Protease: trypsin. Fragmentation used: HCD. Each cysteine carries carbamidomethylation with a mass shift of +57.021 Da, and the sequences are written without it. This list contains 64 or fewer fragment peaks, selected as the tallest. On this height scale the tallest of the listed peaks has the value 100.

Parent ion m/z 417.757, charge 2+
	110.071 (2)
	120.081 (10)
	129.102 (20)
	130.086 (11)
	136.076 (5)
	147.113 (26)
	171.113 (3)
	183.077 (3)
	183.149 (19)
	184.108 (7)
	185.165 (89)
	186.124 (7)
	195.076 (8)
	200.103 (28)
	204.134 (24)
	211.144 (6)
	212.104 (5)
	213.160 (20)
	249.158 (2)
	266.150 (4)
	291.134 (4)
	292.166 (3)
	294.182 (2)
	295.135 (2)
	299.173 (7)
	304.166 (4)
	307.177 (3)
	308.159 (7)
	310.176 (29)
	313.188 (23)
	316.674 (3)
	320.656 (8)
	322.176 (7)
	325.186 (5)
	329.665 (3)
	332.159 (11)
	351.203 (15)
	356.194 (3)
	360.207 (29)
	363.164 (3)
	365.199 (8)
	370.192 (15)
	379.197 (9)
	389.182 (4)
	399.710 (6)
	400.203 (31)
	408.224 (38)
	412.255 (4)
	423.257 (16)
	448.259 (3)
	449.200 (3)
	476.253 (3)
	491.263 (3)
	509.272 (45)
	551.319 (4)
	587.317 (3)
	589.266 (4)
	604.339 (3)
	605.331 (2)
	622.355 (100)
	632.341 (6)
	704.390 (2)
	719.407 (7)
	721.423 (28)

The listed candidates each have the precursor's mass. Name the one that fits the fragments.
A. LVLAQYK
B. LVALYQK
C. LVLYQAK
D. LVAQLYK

D (LVAQLYK).

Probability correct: 99%
Annotation: 147.11: y1; 310.18: y2; 423.26: y3; 551.32: y4; 622.36: y5; 721.42: y6; 213.16: b2; 412.26: b4; 129.10: y1-H2O; 130.09: y1-NH3; 292.17: y2-H2O; 605.33: y5-NH3; 704.39: y6-NH3; 185.17: a2; 171.11: int. VA; 200.10: int. AQ; 299.17: int. VAQ; 313.19: int. AQL; 476.25: int. AQLY; 136.08: Imm-Y